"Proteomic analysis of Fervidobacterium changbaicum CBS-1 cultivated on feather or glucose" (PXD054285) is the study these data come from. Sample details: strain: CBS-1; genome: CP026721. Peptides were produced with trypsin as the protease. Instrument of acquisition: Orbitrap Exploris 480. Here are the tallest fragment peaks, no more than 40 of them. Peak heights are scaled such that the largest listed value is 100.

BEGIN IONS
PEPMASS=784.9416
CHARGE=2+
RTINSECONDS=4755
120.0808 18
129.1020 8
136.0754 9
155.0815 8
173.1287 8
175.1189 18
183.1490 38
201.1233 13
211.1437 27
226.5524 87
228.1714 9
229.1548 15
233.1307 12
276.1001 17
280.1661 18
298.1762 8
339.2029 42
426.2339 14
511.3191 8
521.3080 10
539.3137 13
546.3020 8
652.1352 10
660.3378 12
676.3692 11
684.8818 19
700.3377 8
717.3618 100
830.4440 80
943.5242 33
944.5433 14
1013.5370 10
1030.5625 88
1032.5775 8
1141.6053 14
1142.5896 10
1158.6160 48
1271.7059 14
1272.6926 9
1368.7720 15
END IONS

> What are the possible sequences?
LSPLQSLIGNSQGVR
Probability correct: 99%
Competing matches: none close

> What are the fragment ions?
717.3618 [y7] | 1030.5625 [y10] | 830.4440 [y8] | 1158.6160 [y11] | 339.2029 [int(PLQ)] | 183.1490 [int(PL-CO)] | 943.5242 [y9] | 211.1437 [int(PL)] | 684.8818 [y13++] | 175.1189 [y1] | 280.1661 [b3-H2O] | 1368.7720 [y13] | 426.2339 [int(SPLQ)] | 1271.7059 [y12] | 1141.6053 [y11-NH3] | 539.3137 [b5] | 201.1233 [b2] | 660.3378 [y6] | 676.3692 [y13-NH3++] | 1013.5370 [y10-NH3] | 521.3080 [b5-H2O] | 546.3020 [y5] | 298.1762 [b3] | 700.3377 [y7-NH3] | 511.3191 [a5] | 173.1287 [a2]